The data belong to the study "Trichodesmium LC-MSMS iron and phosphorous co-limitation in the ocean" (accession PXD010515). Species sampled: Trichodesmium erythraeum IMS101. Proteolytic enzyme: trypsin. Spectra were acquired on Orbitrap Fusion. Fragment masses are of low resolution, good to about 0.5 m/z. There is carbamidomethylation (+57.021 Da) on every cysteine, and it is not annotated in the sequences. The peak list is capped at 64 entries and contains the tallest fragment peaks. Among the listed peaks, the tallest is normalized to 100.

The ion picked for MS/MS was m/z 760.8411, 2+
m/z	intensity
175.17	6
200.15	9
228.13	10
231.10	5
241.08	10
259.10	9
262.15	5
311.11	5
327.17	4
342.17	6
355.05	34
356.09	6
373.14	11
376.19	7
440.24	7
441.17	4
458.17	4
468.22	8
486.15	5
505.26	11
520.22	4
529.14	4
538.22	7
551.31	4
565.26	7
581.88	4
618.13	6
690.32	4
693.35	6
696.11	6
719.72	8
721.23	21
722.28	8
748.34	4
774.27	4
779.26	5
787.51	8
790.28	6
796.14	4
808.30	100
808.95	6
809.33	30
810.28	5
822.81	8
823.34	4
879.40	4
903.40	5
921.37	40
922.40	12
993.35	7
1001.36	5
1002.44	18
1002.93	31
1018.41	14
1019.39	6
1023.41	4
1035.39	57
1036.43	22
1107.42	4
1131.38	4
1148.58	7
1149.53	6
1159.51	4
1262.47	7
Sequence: EENLNISSEENSR - fairly confident, 90%
Formula: C59H97N19O28
Backbone bonds with an ion: 10 of 12
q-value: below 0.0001
Species: Trichodesmium erythraeum
Peak annotations: y1+ = 175.17, y2+ = 262.15, y3+ = 376.19, y4+ = 505.26, y6+ = 721.23, y7+ = 808.30, y8+ = 921.37, y9+ = 1035.39, y10+ = 1148.58, y11+ = 1262.47, b2+ = 259.10, b3+ = 373.14, b4+ = 486.15, y7-H2O+ = 790.28, y8-H2O+ = 903.40, y9-NH3+ = 1018.41, b2-H2O+ = 241.08, b3-H2O+ = 355.05, b4-H2O+ = 468.22, a2+ = 231.10, a4+ = 458.17, y6+ iso1 = 722.28, y8+ iso1 = 922.40, y9-NH3+ iso1 = 1019.39, y9+ iso1 = 1036.43, y10+ iso1 = 1149.53